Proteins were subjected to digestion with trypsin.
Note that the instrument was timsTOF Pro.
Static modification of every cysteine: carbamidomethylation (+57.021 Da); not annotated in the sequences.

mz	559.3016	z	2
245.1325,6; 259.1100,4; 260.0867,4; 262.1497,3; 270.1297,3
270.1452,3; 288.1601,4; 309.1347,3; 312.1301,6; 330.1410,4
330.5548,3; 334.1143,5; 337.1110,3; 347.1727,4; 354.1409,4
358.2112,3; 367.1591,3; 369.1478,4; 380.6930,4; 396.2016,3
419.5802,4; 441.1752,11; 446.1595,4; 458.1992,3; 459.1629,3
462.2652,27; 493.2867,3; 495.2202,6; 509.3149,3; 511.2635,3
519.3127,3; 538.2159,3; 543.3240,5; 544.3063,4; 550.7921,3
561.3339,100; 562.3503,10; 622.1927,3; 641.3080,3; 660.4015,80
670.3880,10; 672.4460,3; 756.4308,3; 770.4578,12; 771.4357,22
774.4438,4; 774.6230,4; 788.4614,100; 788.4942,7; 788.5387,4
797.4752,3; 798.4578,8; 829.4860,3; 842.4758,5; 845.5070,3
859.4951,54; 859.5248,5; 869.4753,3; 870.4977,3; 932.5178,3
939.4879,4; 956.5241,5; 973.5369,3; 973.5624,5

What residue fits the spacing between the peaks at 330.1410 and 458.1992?
Observed difference: 128.0582. Matching residue: glutamine (Q). Residue mass: 128.0586.

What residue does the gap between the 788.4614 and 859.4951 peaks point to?
The interval measures 71.0337 and matches alanine (A), residue mass 71.0371.

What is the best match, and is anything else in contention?
SGNAQVVSLSR - 0.99

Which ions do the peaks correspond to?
[(262.1497, "y2"), (462.2652, "y4"), (561.3339, "y5"), (660.4015, "y6"), (788.4614, "y7"), (859.4951, "y8"), (973.5369, "y9"), (330.1410, "b4"), (458.1992, "b5"), (358.2112, "y3-NH3"), (543.3240, "y5-H2O"), (544.3063, "y5-NH3"), (771.4357, "y7-NH3"), (842.4758, "y8-NH3"), (312.1301, "b4-H2O"), (441.1752, "b5-NH3"), (550.7921, "precursor-NH3(2+)")]

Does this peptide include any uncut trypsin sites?
No site was missed.